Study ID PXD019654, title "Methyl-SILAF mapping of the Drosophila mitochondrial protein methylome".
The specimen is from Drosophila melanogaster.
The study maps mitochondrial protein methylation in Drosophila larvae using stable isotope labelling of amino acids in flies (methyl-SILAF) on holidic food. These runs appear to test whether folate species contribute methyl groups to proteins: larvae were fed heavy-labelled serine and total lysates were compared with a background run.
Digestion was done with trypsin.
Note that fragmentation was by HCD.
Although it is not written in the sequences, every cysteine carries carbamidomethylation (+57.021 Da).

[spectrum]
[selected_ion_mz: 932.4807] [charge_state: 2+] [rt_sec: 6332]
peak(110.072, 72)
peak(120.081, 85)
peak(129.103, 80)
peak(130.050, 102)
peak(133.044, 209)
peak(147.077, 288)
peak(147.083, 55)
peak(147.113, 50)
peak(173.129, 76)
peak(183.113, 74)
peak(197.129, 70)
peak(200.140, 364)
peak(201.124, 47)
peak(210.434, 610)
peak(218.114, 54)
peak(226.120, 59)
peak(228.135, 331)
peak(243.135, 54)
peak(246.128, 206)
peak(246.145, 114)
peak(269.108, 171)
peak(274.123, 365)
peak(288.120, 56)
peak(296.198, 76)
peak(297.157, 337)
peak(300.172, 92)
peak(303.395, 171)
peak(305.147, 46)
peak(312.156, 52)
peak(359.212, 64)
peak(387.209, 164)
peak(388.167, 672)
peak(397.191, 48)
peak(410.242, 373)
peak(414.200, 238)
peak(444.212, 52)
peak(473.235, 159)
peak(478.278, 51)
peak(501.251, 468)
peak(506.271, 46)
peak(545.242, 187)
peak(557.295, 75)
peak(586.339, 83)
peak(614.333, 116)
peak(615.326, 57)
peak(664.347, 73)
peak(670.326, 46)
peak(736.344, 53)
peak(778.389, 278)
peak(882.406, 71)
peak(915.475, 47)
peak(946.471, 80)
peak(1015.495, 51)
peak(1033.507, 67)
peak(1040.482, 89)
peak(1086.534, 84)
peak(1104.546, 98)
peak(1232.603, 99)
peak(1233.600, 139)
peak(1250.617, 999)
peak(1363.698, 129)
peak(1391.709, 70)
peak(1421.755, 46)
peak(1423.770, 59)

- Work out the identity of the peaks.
  y1 +Q: 147.077
y2 +A: 218.114
y3 +S: 305.147
y5 +PA: 473.235
y9: 882.406
y11 +SA: 1040.482
y13 +PI: 1250.617
y14 +I: 1363.698
b2 +NI: 228.135
b3 +C: 388.167
b4 +L: 501.251
b5 +I: 614.333
b13: 1391.709
y1-NH3: 130.050
y3-NH3: 288.120
y13-H2O: 1232.603
y13-NH3: 1233.600
a2: 200.140
a5: 586.339
internal IS-CO: 173.129
internal IS-H2O: 183.113
internal IS: 201.124
internal IC-CO: 246.128
internal IC: 274.123
internal ICL: 387.209
internal PISAH: 506.271
immonium H: 110.072
immonium C(cam): 133.044

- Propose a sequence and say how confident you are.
  1) NICLIPISAHGTNPASAQ (0.99)

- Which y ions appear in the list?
  y1, y2, y3, y5, y9, y11, y13 and y14.